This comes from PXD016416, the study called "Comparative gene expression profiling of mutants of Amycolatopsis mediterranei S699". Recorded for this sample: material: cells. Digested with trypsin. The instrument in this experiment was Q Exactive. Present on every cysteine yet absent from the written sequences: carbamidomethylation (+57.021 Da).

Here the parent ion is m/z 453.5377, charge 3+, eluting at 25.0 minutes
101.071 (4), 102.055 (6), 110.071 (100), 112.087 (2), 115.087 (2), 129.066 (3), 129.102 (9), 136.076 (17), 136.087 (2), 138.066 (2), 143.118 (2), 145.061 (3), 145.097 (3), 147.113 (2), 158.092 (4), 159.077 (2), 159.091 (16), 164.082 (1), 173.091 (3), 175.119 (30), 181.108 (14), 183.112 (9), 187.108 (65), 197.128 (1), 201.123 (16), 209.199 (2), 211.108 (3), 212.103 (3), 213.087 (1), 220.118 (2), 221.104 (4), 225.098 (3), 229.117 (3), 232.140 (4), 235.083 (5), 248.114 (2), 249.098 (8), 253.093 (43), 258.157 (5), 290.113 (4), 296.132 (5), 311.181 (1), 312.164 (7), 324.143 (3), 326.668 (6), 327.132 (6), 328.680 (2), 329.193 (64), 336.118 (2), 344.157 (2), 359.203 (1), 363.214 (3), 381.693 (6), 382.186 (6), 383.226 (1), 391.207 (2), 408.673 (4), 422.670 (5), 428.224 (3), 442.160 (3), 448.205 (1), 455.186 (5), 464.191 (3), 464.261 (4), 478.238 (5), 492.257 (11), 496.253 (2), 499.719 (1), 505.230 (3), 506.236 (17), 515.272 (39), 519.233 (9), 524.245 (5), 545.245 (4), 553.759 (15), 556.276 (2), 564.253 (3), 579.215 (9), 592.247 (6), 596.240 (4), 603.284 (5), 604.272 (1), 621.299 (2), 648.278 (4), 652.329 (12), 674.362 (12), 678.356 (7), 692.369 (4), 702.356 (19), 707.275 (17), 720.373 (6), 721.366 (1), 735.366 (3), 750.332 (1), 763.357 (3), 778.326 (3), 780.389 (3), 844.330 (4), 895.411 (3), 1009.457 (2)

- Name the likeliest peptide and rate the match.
  HDPNDQHWPGR
Est. probability: 99%

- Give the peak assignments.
  101.071 immonium Q, 110.071 immonium H, 112.087 immonium R-NH3, 158.092 y1-NH3, 159.091 immonium W, 175.119 y1, 212.103 int PN, 213.087 int DP, 225.098 a2, 232.140 y2, 235.083 b2-H2O, 253.093 b2, 290.113 b5 2+, 311.181 y3-H2O, 312.164 y3-NH3, 324.143 int HW, 326.668 y5 2+, 327.132 int DPN, 329.193 y3, 382.186 y6-NH3 2+, 422.670 b7 2+, 455.186 int PNDQ, 464.191 b4, 505.230 y8 2+, 515.272 y4, 545.245 y9-NH3 2+, 553.759 y9 2+, 579.215 b5, 592.247 int PNDQH, 652.329 y5, 707.275 b6, 763.357 y6-NH3, 778.326 int PNDQHW, 780.389 y6, 844.330 b7, 895.411 y7, 1009.457 y8

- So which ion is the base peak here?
  m/z 110.071 is due to immonium H, that is, the immonium ion of histidine.

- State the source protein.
  Transketolase (RAM_14275, A0A9R0NVE1), residues 69 to 79.

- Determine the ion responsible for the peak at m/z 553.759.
  m/z 553.759 corresponds to y9 2+, i.e. the last 9 residues (PNDQHWPGR), charge 2+.

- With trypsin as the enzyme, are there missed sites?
  Missed sites: 0.